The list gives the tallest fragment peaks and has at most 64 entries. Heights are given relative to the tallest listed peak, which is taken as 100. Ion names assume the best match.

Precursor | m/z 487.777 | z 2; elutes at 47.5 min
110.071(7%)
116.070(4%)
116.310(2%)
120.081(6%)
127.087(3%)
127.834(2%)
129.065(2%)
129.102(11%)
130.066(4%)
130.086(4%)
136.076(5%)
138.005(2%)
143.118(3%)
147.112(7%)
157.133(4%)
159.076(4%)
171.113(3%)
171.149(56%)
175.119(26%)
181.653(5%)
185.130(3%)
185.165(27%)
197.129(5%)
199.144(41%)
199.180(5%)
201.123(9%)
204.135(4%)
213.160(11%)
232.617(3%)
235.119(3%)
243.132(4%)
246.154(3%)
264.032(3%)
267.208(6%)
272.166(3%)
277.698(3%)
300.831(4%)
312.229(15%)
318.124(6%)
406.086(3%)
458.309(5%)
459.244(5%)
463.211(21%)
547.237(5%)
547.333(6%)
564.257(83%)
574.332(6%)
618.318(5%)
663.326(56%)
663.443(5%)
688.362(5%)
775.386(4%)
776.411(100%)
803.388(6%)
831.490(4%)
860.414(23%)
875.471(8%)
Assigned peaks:
175.119  y1
463.211  y4
564.257  y5
663.326  y6
776.411  y7
875.471  y8
199.144  b2
312.229  b3
318.124  y2-NH3
547.237  y5-NH3
171.149  a2
129.065  internal GA
159.076  internal TG
185.165  internal VL-CO
201.123  internal VT
213.160  internal VL
Possible peptides:
1. VVLVTGAC[Carbamidomethyl]R, confident, 99%
PTMs: carbamidomethylation on C8
Elemental formula: C41H75N13O12S
Protein's organism: Mycobacterium tuberculosis
Residues whose order the peaks leave open: G6-C8

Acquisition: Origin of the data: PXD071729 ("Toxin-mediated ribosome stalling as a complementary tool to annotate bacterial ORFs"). The sample originates from Mycobacterium tuberculosis H37Rv. Cultures induced with anhydrotetracycline 36 h, labelled with azidohomoalanine 12 h; newly synthesized proteins captured on alkyne click-chemistry resin, on-column trypsin digestion; label-free LC-MS/MS on Orbitrap Eclipse. Digestion enzyme: trypsin. These spectra were measured on Orbitrap Eclipse.